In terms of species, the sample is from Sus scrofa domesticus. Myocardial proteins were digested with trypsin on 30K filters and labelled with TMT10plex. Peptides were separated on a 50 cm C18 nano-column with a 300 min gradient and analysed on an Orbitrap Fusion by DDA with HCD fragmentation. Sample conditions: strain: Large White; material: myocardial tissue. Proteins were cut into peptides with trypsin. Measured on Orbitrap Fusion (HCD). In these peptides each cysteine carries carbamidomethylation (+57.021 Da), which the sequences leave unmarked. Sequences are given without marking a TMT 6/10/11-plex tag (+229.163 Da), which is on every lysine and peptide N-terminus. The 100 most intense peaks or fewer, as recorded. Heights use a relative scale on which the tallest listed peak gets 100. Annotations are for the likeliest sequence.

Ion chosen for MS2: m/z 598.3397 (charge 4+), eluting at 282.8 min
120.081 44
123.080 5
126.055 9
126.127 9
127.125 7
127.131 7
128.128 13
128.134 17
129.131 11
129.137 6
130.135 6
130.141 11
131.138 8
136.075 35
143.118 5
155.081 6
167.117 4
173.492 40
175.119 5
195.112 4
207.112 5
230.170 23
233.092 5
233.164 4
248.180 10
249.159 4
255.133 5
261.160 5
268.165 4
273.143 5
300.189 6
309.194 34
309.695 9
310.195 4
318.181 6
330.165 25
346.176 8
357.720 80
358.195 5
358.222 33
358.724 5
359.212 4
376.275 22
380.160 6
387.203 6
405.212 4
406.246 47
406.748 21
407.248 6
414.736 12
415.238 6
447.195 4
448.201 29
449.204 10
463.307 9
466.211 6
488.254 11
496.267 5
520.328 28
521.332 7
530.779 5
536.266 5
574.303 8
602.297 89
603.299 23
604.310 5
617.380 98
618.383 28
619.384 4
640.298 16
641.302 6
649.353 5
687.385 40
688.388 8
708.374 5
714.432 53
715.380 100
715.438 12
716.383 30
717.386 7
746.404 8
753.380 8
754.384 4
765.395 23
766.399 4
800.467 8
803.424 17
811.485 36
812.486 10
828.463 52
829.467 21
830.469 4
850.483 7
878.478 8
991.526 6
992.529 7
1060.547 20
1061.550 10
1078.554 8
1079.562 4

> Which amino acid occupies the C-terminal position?
Lysine (K)

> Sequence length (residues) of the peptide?
It contains 18 residues.

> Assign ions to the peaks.
imm(F) = 120.081, reporter = 126.127, reporter = 127.125, reporter = 127.131, reporter = 128.128, reporter = 128.134, reporter = 129.131, reporter = 129.137, reporter = 130.135, reporter = 130.141, reporter = 131.138, imm(Y) = 136.075, internal PG = 155.081, internal PP-CO = 167.117, internal PP = 195.112, tag ion = 230.170, internal FL-CO = 233.164, internal FL = 261.160, y4-H2O²⁺ = 300.189, y4²⁺ = 309.194, y4²⁺ iso1 = 309.695, y4²⁺ iso2 = 310.195, internal FLG = 318.181, y5²⁺ = 357.720, y5²⁺ iso1 = 358.222, y5²⁺ iso2 = 358.724, b1 = 359.212, y1 = 376.275, internal SFLG = 405.212, y6²⁺ = 406.246, y6²⁺ iso1 = 406.748, y6²⁺ iso2 = 407.248, y2 = 463.307, b2 = 488.254, y3 = 520.328, y3 iso1 = 521.332, a3 = 574.303, b3 = 602.297, b3 iso1 = 603.299, y4 = 617.380, y4 iso1 = 618.383, y4 iso2 = 619.384, a4 = 687.385, a4 iso1 = 688.388, y5 = 714.432, b4 = 715.380, y5 iso1 = 715.438, b4 iso1 = 716.383, b4 iso2 = 717.386, a5 = 800.467, y6 = 811.485, y6 iso1 = 812.486, b5 = 828.463, b5 iso1 = 829.467, b5 iso2 = 830.469, b6 = 991.526, b6 iso1 = 992.529, b7-H2O = 1060.547, b7-H2O iso1 = 1061.550, b7 = 1078.554, b7 iso1 = 1079.562

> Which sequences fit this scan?
- EENIIYSFLGLAPPPGSK (0.99)

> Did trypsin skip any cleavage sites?
Zero.

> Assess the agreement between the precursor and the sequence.
Theoretical m/z = 598.3397, thus error = -0.1 ppm.

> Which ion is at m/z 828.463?
mz=828.463; ion=b5; description=the first 5 residues (EENII), charge 1+

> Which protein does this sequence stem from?
SH3 domain binding glutamate rich protein (A0A8D1BCT0), residues 87 to 104; the same sequence is also encoded elsewhere (other genes: 11).